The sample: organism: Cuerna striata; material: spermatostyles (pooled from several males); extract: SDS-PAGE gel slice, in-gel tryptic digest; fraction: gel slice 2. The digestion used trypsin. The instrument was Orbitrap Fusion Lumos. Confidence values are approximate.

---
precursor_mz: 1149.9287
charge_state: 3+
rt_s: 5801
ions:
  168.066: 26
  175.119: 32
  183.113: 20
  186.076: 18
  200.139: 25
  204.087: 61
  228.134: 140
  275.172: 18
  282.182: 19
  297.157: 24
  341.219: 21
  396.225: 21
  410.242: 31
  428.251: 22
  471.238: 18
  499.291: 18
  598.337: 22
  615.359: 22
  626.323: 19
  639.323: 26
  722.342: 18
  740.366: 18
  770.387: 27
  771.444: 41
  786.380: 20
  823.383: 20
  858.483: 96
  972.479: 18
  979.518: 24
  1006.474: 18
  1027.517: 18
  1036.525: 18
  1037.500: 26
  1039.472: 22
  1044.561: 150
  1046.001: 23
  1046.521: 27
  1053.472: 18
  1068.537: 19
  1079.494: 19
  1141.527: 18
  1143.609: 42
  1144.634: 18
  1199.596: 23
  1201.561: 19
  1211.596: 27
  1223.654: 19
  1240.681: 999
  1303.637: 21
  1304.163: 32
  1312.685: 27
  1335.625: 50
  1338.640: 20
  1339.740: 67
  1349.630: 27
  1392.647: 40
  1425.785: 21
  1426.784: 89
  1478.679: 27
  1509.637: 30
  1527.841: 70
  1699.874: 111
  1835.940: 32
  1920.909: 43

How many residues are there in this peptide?
Peptide length = 33 residues.

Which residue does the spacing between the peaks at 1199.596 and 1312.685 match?
The two peaks differ by 113.089; this matches leucine or isoleucine (L/I), residue mass 113.084.

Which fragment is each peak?
175.119 is y1 +R | 615.359 is y6 | 771.444 is y8 +GV | 858.483 is y9 +S | 1044.561 is y10 +W | 1143.609 is y11 +V | 1240.681 is y12 +P | 1339.740 is y13 +V | 1426.784 is y14 +S | 1527.841 is y15 +T | 1699.874 is y17 +GD | 1068.537 is y21^2 | 1303.637 is y25^2 | 228.134 is b2 +LN | 341.219 is b3 +L | 428.251 is b4 +S | 979.518 is b9 | 1036.525 is b10 +G | 1199.596 is b11 +Y | 1312.685 is b12 +I | 1425.785 is b13 +I | 1920.909 is b18 | 598.337 is y6-NH3 | 1027.517 is y10-NH3 | 1223.654 is y12-NH3 | 410.242 is b4-H2O | 639.323 is b6-NH3 | 1046.001 is b20-H2O^2 | 1046.521 is b20-NH3^2 | 200.139 is a2 | 471.238 is internal HGYI

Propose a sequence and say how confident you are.
LNLSVESVHGYIIGEHGDTSVPVWSGVNVAGVR (0.99)

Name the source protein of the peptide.
L-lactate dehydrogenase (g.36672, A0A1B6GJH6, Cuerna arida), residues 197 to 229; it is shared, with other genes numbering 2.

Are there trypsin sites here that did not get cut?
No.